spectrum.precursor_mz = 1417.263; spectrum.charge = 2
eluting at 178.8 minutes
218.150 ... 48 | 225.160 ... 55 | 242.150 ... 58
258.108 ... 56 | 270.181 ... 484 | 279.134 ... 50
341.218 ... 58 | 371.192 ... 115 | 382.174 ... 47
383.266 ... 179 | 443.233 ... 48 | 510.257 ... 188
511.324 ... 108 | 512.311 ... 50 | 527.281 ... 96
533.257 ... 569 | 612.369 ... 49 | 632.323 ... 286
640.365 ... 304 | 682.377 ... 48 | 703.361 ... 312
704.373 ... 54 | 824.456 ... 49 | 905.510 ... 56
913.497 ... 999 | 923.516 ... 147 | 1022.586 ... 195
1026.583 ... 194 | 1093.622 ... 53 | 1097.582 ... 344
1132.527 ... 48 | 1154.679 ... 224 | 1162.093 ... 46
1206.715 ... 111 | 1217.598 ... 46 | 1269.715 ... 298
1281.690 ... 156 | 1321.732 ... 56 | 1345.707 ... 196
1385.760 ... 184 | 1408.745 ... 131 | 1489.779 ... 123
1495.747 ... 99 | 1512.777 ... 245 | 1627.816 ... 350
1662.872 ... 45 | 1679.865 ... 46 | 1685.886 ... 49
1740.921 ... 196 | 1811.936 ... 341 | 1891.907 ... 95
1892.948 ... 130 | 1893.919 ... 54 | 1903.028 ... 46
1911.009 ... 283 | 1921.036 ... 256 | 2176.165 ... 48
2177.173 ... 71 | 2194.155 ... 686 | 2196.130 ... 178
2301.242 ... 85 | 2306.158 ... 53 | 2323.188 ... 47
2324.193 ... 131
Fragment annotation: 218.15 = y2 | 242.15 = internal LQ | 258.11 = internal QE | 270.18 = b3 | 341.22 = internal VLQ | 371.19 = internal LQE | 383.27 = b4 | 511.32 = b5 | 533.26 = y5 | 612.37 = a6 | 632.32 = y6 | 640.37 = b6 | 703.36 = y7 | 824.46 = b8 | 905.51 = b9-H2O | 913.50 = y9 | 923.52 = b9 | 1022.59 = b10 | 1026.58 = y10 | 1093.62 = b11 | 1097.58 = y21(2+) | 1154.68 = y11 | 1162.09 = y22(2+) | 1206.72 = b12 | 1269.72 = y12 | 1321.73 = b13 | 1408.75 = parent-NH3(2+) | 1495.75 = y14-NH3 | 1512.78 = y14 | 1627.82 = y15 | 1679.87 = b16 | 1740.92 = y16 | 1811.94 = y17 | 1903.03 = b18-H2O | 1911.01 = y18 | 1921.04 = b18 | 2176.17 = y21-H2O | 2177.17 = y21-H2O+i | 2194.16 = y21 | 2301.24 = b22 | 2306.16 = y22-NH3 | 2323.19 = y22
Peptide matches:
  GIVLQEPSVVAIDQDDKLPLAVGEEAK	confident, 99%
Modifications: none
Formula: C125H209N31O43
Calculated monoisotopic mass: 2832.5121 Da
Cleavages seen: 18 of 26
Measured neutral mass: 2832.511 Da
Order taken from the database: G1-V3, P7-S8, Q14-D15, P19-L20, G23-E25, A26-K27

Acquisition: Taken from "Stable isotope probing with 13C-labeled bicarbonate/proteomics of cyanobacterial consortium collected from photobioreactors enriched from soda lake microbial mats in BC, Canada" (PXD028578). Species of origin: Phormidium sp. OSCR. Sample conditions: material: cell pellet; treatment: 13C-bicarbonate (2% 13C); setting: stirred photobioreactor, 16:8 h light:dark. Enzyme: trypsin. Setup: Q Exactive, HCD.